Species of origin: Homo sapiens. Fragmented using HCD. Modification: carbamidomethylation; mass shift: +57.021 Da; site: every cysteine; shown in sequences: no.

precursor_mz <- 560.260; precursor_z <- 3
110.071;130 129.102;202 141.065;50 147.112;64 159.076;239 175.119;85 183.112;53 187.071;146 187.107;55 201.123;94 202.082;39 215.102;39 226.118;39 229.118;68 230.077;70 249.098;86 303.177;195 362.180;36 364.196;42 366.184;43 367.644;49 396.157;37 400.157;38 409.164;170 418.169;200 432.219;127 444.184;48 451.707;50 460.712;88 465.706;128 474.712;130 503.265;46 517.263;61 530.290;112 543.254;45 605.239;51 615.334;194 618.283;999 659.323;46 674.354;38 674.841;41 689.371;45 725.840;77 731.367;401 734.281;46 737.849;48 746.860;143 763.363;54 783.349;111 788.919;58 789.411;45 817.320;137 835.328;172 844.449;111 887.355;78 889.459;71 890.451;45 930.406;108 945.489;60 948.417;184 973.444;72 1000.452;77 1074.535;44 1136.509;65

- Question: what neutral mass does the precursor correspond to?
  First m/z − 1.00728, then × 3: 1677.758 Da.

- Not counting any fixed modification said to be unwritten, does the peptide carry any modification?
  No, nothing to report.

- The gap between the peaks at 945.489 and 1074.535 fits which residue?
  Here the gap is 129.046, a match for glutamate (E) with its residue mass of 129.043.

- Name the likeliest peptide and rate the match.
  1. DASGHHETLIGEEQR [0.90]

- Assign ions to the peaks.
  Imm-H = 110.071; a2 = 159.076; y1 = 175.119; b2 = 187.071; y2 = 303.177; y6²⁺ = 366.184; b7²⁺ = 367.644; b8-H2O²⁺ = 409.164; b8²⁺ = 418.169; y3 = 432.219; b9-H2O²⁺ = 465.706; b9²⁺ = 474.712; y4-H2O = 543.254; b6 = 605.239; y5 = 618.283; y11²⁺ = 674.841; y6 = 731.367; b7 = 734.281; y13-H2O²⁺ = 737.849; y13²⁺ = 746.860; b8-H2O = 817.320; b8 = 835.328; y7 = 844.449; b9-H2O = 930.406; y8 = 945.489; b9 = 948.417; y9 = 1074.535

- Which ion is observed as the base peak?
  The peak at m/z 618.283 comes from y5, that is, the last 5 residues (GEEQR), charge 1+.